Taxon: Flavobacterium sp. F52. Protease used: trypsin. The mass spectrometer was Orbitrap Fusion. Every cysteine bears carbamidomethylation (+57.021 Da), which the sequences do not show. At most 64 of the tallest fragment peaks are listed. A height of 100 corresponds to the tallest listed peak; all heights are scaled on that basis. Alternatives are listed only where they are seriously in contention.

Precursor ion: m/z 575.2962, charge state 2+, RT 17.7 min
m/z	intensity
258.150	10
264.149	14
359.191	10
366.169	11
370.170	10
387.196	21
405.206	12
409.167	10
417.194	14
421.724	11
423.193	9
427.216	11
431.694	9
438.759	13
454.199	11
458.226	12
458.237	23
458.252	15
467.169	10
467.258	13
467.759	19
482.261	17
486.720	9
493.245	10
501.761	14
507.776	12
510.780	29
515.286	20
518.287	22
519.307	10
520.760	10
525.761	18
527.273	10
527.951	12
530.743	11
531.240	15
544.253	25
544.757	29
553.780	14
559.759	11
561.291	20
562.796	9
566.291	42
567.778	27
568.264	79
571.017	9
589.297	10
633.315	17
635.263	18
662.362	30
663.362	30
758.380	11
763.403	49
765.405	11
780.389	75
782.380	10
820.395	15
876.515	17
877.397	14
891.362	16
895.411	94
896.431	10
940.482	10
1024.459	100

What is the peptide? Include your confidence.
ESGLTFKPDR 0.99

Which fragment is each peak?
y3 at 387.196, y4 at 515.286, y5 at 662.362, y7++ at 438.759, y8++ at 467.258, y9++ at 510.780, b7 at 763.403, y3-NH3 at 370.170, y8-H2O++ at 458.252, b8-H2O++ at 421.724, precursor-H2O++ at 566.291

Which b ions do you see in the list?
b7.

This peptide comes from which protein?
Uncharacterized protein (BB050_04244, A0AAC9D8B8, Flavobacterium anhuiense), residues 331 to 340; the same sequence is also encoded elsewhere (other genes: 2).